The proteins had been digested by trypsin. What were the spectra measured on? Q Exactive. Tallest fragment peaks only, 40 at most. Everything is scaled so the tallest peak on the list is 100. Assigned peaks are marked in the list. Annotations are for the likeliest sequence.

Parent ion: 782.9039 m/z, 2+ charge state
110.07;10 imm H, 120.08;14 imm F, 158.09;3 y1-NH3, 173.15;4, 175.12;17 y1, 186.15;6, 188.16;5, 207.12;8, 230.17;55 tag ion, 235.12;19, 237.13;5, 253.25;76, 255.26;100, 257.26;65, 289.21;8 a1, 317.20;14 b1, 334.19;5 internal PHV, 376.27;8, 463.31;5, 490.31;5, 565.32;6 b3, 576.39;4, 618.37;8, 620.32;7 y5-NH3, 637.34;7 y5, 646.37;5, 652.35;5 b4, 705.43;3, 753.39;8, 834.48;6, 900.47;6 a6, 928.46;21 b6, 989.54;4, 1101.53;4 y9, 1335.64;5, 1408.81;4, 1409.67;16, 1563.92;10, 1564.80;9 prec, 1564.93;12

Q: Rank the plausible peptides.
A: (+229.16)-SFTSEFPHVER [99%]